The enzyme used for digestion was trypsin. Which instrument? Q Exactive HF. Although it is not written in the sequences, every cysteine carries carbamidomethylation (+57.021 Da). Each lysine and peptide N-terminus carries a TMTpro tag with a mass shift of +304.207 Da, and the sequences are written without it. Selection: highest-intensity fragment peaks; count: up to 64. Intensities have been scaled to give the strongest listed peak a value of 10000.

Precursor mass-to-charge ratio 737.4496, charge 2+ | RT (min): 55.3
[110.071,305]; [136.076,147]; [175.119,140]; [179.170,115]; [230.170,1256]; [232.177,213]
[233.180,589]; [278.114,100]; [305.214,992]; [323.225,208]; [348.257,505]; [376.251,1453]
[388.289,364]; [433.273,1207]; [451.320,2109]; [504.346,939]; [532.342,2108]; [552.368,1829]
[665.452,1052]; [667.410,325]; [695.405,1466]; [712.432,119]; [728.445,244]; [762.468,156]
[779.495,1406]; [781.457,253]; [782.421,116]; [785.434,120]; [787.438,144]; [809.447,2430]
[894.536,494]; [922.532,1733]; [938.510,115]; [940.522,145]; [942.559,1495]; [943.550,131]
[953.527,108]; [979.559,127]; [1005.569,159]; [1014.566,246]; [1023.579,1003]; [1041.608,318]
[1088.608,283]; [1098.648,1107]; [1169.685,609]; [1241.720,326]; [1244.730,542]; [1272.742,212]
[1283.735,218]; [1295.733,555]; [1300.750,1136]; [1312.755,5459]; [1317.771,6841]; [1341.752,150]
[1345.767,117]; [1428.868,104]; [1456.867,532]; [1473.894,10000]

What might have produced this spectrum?
AGVYNLTK
Confidence: 99%
Next best: none

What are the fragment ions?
{"precursor": 1473.894, "b5": 809.447, "y1": 451.320, "b3": 532.342, "y2": 552.368, "b6": 922.532, "y5": 942.559, "b4": 695.405, "b1": 376.251, "y4": 779.495, "b2": 433.273, "y7": 1098.648, "y3": 665.452, "b7": 1023.579, "intact tag": 305.214, "a3": 504.346, "a1": 348.257, "a6": 894.536, "a4": 667.410, "a5": 781.457, "precursor-H2O 2+": 728.445, "b7-H2O": 1005.569, "y4-NH3": 762.468, "immonium Y": 136.076, "YN internal": 278.114}